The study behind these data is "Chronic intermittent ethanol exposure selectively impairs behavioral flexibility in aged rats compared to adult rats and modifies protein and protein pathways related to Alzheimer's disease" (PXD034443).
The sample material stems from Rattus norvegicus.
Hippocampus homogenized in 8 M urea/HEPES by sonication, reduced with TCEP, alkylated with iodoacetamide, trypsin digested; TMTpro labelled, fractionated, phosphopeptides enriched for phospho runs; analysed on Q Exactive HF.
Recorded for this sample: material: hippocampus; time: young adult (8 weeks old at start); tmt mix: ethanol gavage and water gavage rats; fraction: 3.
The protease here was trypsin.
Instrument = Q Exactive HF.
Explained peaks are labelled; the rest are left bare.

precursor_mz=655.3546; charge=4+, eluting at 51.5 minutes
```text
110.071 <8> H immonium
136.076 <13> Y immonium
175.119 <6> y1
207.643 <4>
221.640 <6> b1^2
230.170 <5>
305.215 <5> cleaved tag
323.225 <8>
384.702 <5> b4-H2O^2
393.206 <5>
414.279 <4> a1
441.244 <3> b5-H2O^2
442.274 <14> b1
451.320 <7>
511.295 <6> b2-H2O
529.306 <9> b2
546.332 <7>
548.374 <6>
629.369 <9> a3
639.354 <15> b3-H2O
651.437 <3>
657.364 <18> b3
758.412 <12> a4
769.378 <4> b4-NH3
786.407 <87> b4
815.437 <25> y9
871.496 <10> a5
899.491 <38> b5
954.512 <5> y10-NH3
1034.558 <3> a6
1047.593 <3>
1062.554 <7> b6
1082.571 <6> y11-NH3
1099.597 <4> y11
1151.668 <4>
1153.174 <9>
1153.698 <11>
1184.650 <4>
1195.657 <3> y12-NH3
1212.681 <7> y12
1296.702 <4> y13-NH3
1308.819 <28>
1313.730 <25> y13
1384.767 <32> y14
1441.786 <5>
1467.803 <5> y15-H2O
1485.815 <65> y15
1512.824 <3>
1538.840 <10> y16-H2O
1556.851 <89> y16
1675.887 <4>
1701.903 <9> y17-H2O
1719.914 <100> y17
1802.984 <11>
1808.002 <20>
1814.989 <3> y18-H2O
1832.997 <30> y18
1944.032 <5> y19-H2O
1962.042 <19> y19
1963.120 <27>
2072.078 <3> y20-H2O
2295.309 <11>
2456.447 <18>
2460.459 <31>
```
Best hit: [TMTpro]-HSQELYATATLQRPGSLAAGSR
Certainty: 0.99
Formula: C106[13C]7H185N33[15N]2O36; Share of listed intensity explained: 76%; Bonds covered: 13 of 21; Species: Rattus norvegicus; Measured neutral mass: 2617.389 Da